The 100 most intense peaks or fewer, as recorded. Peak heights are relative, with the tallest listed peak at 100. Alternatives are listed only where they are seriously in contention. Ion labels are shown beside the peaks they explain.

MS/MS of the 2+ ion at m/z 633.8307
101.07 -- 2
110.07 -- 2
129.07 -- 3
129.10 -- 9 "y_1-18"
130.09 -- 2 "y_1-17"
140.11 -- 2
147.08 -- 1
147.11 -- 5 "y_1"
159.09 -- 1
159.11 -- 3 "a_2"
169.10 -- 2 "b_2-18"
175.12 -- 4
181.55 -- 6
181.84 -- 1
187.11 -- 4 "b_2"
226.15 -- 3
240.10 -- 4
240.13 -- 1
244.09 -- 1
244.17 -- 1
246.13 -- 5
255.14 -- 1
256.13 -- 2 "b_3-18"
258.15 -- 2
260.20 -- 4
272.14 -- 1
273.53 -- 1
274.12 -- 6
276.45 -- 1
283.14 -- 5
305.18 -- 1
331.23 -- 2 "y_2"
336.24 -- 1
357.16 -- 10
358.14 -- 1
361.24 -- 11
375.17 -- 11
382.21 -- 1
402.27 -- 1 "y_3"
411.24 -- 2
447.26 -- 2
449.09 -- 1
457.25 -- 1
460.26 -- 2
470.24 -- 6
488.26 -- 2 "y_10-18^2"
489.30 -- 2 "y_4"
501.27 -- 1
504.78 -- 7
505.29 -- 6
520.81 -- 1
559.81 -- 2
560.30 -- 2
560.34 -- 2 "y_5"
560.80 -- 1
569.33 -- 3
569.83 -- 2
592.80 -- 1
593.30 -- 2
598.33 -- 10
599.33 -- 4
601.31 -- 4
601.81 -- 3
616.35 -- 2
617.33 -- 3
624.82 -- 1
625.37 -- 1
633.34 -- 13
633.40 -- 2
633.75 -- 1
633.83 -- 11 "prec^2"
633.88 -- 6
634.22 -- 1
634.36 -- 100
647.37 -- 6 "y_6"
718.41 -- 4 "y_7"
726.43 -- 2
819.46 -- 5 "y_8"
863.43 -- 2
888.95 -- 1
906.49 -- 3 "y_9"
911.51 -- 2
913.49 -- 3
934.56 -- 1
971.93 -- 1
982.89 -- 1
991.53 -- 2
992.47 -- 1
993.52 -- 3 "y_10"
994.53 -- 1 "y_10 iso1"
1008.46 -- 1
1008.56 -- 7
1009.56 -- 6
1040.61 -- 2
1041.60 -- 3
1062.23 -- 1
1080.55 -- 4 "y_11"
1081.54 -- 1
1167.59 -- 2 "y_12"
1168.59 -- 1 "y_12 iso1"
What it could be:
1. VSSSSTASASAK[Propionyl]K (prob. 90%)
Molecular formula: C51H91N15O22 | Calculated mass: 1265.6463 Da | Share of listed intensity explained: 19% | Bond coverage: 12 of 12 | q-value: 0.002 | Neutral mass: 1265.647 Da | Termini: one end was not made by the enzyme | Order taken from the database: none

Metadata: The study's record names Escherichia coli and Homo sapiens. Live, formaldehyde-fixed or fixed+permeabilized A549 cells labeled with 1 mM NHS ester for 30 min, Tris-quenched, formaldehyde reversed by boiling, SP3 cleanup, trypsin digest, C18 ZipTip; nanoLC C18 50 cm, Orbitrap Eclipse DDA stepped HCD. Recorded for this sample: strain: A549; material: cells; treatment: no fixation; dose: 1 mM labeling reagent; time: 30 min labeling; medium: Ham's F-12K with 10% FBS. Digestion of the proteins employed trypsin. Spectra from Orbitrap Eclipse, fragmentation method HCD.